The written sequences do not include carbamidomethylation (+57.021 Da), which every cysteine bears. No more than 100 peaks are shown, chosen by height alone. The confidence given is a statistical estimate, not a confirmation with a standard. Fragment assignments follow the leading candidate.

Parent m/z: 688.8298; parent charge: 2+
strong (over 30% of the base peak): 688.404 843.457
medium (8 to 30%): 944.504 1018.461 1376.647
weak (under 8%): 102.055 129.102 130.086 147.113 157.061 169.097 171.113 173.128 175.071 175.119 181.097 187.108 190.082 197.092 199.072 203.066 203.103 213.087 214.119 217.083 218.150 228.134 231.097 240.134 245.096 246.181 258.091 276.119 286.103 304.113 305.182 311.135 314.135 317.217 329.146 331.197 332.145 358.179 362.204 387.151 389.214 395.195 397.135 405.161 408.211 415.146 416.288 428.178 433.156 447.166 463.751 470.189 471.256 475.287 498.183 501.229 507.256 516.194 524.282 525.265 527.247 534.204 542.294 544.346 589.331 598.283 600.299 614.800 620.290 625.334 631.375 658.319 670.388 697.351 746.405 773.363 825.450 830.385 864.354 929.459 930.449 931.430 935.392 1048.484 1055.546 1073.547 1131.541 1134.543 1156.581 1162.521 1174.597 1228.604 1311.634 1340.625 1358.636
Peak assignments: 147.11 is y1, 246.18 is y2, 317.22 is y3, 416.29 is y4, 544.35 is y6, 631.38 is y7, 746.41 is y8, 843.46 is y9, 944.50 is y10, 1073.55 is y11, 1174.60 is y12, 203.07 is b2, 304.11 is b3, 433.16 is b4, 534.20 is b5, 129.10 is y1-H2O, 130.09 is y1-NH3, 825.45 is y9-H2O, 463.75 is y10-H2O^2, 1055.55 is y11-H2O, 1156.58 is y12-H2O, 286.10 is b3-H2O, 415.15 is b4-H2O, 516.19 is b5-H2O, 175.07 is a2, 276.12 is a3, 405.16 is a4, 1376.65 is prec, 171.11 is int AV, 199.07 is int DT-H2O, 203.10 is int TE-CO, 213.09 is int PD, 217.08 is int DT, 228.13 is int GAV, 231.10 is int TE, 314.14 is int TPD, 332.15 is int TET, 428.18 is int PDSGA, 527.25 is int PDSGAV, 102.06 is E immonium
Best candidate: SDTETPDSGAVAVK
Estimated confidence: 99%
Chemical formula: C56H93N15O25
Precursor error: -1.2 ppm
Explained intensity: 40%
Bonds covered: 11 of 13
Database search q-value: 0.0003
Protein match: Nuclear pore complex protein Nup136a (NbNup136a, W6JLE5)
Position in protein: 614-627
Measured neutral mass: 1375.645 Da

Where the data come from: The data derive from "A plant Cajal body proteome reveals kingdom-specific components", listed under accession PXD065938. The analysed material came from Nicotiana benthamiana. The sample: material: leaf nuclear fractions and isolated Cajal bodies; extract: fluorescence-activated sorted nuclei and particles, crosslink reversed; method: label-free, Orbitrap Exploris 480, top20 HCD; pooled peak list. The proteins underwent trypsin digestion. Charge deconvolution was applied to those fragments whose charge was readable.